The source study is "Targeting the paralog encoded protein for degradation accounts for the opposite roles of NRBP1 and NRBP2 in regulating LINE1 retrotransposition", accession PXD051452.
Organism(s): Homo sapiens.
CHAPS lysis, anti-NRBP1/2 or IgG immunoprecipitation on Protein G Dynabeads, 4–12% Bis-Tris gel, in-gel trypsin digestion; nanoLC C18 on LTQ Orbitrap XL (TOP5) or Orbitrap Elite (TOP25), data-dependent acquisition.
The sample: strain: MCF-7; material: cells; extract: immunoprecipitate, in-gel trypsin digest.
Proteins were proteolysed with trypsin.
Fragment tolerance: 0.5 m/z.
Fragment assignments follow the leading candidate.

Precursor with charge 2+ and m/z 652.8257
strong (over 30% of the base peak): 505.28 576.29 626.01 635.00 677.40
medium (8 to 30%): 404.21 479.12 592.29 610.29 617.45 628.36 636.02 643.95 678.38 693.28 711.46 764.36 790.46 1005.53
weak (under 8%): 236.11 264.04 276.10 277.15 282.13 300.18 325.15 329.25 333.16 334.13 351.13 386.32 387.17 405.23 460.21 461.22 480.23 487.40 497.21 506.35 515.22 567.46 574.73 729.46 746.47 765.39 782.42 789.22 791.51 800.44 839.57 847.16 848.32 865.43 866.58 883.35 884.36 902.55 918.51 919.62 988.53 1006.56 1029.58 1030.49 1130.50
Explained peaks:
276.10  y2
404.21  y3
505.28  y4
576.29  y5
677.40  y6
790.46  y7
918.51  y8
1005.53  y9
567.46  y10^2
300.18  b2
515.22  b4
628.36  b5
729.46  b6
800.44  b7
1029.58  b9
1130.50  b10
282.13  b2-18
497.21  b4-18
610.29  b5-18
711.46  b6-18
782.42  b7-18
883.35  b8-18
643.95  precursor-18^2
405.23  y3 M+1
506.35  y4 M+1
678.38  y6 M+1
791.51  y7 M+1
919.62  y8 M+1
1006.56  y9 M+1
Top hit: (+42.01)-EQSQLTATQTR
Assignment confidence: 80%
Also possible: something unlisted (prob. 20%)
Observed mass: 1303.637 Da